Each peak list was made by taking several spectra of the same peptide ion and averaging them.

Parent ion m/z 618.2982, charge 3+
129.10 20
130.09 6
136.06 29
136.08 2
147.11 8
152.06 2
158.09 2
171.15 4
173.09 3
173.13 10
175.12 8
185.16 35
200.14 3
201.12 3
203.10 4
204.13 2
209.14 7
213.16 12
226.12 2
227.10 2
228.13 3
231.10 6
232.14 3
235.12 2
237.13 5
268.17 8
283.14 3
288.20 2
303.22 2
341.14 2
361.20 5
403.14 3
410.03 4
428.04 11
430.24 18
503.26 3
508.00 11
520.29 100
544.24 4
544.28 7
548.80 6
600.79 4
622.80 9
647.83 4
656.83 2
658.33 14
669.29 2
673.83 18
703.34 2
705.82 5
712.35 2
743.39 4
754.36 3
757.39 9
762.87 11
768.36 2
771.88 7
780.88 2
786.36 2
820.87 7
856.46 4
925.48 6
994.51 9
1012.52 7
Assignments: 175.12 = y1 +R | 232.14 = y2 +G | 430.24 = y4 +PT | 544.28 = y5 +N | 658.33 = y6 +N | 757.39 = y7 +V | 856.46 = y8 +V | 705.82 = y13++ | 820.87 = y15++ +TE | 213.16 = b2 +IV | 743.39 = b7 | 158.09 = y1-NH3 | 925.48 = y9-H3PO4 | 1012.52 = y10-H3PO4 | 656.83 = y13-H3PO4++ | 771.88 = y15-H3PO4++ | 185.16 = a2 | 403.14 = int. TEGD
What it could be:
* IVTEGDKSS(+79.97)VVNNPTGR | 85%
* IVTEGDKS(+79.97)SVVNNPTGR | 10%
These differ only in where the modification sits.
Modifications: phosphorylation on S9
Calculated monoisotopic mass: 1851.8728 Da
Backbone bonds with an ion: 10 of 16
Order not fixed by the main ion series: I1-V2, T3-E4, G5-K7, S8-S9, P14-T15

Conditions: Biological source: Escherichia coli. Tandem mass spectra were obtained by HCD.